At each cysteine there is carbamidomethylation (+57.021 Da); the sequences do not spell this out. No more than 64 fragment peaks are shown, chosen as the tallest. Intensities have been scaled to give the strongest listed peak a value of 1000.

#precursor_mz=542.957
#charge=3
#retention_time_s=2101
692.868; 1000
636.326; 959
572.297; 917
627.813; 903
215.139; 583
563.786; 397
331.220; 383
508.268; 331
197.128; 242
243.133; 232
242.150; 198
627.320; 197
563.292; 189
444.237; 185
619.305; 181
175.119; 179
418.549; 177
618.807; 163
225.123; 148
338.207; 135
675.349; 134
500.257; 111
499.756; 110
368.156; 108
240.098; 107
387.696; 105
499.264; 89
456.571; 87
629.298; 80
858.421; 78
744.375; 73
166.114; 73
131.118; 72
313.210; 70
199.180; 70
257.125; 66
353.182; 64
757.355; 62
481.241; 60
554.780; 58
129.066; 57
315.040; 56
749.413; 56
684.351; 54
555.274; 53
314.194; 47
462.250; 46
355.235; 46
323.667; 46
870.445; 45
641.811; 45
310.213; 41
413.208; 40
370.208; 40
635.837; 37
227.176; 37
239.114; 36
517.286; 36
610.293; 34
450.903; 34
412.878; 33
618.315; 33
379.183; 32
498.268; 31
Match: ELLQQQLQEAN(+0.98)RR (prob. 99%)
Theoretical neutral mass: 1625.8485 Da
Matched intensity: 80%
Bonds covered: 11 of 12
Source protein: GA-binding protein subunit beta-2 (GABPB2, Q8TAK5)
Residues: 355-367
Protein's organism: Homo sapiens
Precursor neutral mass: 1625.849 Da
Residues whose order the peaks leave open: A10-N11
Identified fragments: 166.114 -> y2++; 175.119 -> y1; 199.180 -> internal-LL-CO; 215.139 -> a2; 225.123 -> b2-H2O; 227.176 -> internal-LL; 242.150 -> internal-LQ; 243.133 -> b2; 257.125 -> internal-QQ; 313.210 -> y2-H2O; 314.194 -> y2-NH3; 323.667 -> y5++; 331.220 -> y2; 338.207 -> b3-H2O; 355.235 -> internal-LLQ; 370.208 -> internal-LQQ; 379.183 -> y6-NH3++; 387.696 -> y6++; 444.237 -> y7++; 462.250 -> y11+++; 498.268 -> internal-LQQQ; 499.264 -> y8-H2O++; 499.756 -> y8-NH3++; 500.257 -> y4-NH3; 508.268 -> y8++; 517.286 -> y4; 563.292 -> y9-H2O++; 563.786 -> y9-NH3++; 572.297 -> y9++; 627.320 -> y10-H2O++; 627.813 -> y10-NH3++; 629.298 -> y5-NH3; 636.326 -> y10++; 684.351 -> y11-NH3++; 692.868 -> y11++; 749.413 -> y12++; 757.355 -> y6-NH3; 870.445 -> y7-NH3

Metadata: The sample originates from Homo sapiens. The protein sample was treated with trypsin for digestion. Fragmentation technique: HCD.